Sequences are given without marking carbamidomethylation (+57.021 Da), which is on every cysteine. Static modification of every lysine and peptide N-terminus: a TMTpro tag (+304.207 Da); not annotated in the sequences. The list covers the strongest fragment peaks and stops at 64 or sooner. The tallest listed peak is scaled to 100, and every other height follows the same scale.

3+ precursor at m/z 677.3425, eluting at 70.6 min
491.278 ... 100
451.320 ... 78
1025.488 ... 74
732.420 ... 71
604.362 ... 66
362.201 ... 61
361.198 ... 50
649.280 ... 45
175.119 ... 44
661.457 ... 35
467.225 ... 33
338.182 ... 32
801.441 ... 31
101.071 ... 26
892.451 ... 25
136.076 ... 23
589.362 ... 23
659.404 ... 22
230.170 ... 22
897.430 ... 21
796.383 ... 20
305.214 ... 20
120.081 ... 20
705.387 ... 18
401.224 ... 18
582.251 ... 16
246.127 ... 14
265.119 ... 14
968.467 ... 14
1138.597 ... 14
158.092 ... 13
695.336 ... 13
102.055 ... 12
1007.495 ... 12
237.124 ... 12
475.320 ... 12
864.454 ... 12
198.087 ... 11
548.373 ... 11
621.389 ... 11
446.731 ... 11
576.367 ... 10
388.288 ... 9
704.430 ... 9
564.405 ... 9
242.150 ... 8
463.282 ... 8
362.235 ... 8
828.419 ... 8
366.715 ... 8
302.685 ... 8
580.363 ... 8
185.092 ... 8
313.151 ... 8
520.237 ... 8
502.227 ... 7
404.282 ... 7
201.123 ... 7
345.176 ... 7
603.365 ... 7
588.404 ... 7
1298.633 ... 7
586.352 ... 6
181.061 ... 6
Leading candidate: GELQCIGATTLDEYR [50%] or GELQCIGATTIDEYR [50%]
I/L variants: identical fragment masses.
Neutral mass: 2029.006 Da
Fragment assignments, taking the likeliest candidate:
491.278 ... 100 (b2)
451.320 ... 78 (?)
1025.488 ... 74 (y9)
732.420 ... 71 (b4)
604.362 ... 66 (b3)
362.201 ... 61 (?)
361.198 ... 50 (?)
649.280 ... 45 (?)
175.119 ... 44 (y1)
661.457 ... 35 (?)
467.225 ... 33 (y3)
338.182 ... 32 (y2)
801.441 ... 31 (?)
101.071 ... 26 (immonium Q)
892.451 ... 25 (b5)
136.076 ... 23 (immonium Y)
589.362 ... 23 (?)
659.404 ... 22 (?)
230.170 ... 22 (?)
897.430 ... 21 (y7)
796.383 ... 20 (y6)
305.214 ... 20 (tag ion)
120.081 ... 20 (?)
705.387 ... 18 (?)
401.224 ... 18 (?)
582.251 ... 16 (y4)
246.127 ... 14 (?)
265.119 ... 14 (?)
968.467 ... 14 (y8)
1138.597 ... 14 (?)
158.092 ... 13 (y1-NH3)
695.336 ... 13 (y5)
102.055 ... 12 (immonium E)
1007.495 ... 12 (?)
237.124 ... 12 (?)
475.320 ... 12 (?)
864.454 ... 12 (a5)
198.087 ... 11 (?)
548.373 ... 11 (?)
621.389 ... 11 (?)
446.731 ... 11 (?)
576.367 ... 10 (a3)
388.288 ... 9 (?)
704.430 ... 9 (a4)
564.405 ... 9 (?)
242.150 ... 8 (internal LQ)
463.282 ... 8 (a2)
362.235 ... 8 (b1)
828.419 ... 8 (?)
366.715 ... 8 (?)
302.685 ... 8 (?)
580.363 ... 8 (?)
185.092 ... 8 (?)
313.151 ... 8 (?)
520.237 ... 8 (?)
502.227 ... 7 (?)
404.282 ... 7 (?)
201.123 ... 7 (?)
345.176 ... 7 (?)
603.365 ... 7 (?)
588.404 ... 7 (?)
1298.633 ... 7 (?)
586.352 ... 6 (b3-H2O)
181.061 ... 6 (?)

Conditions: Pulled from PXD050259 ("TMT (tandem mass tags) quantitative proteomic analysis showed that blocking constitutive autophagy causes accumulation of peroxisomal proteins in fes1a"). Sampled organism(s): Arabidopsis thaliana. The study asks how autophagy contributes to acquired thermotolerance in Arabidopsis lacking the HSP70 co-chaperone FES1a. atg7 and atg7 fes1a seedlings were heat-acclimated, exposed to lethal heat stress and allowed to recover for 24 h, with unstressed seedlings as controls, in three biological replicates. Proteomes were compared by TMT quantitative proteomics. Experimental condition: material: seedlings; medium: MS solid medium. The peptides come from proteins digested with trypsin. Fragmentation was carried out by HCD, with Q Exactive HF as the instrument.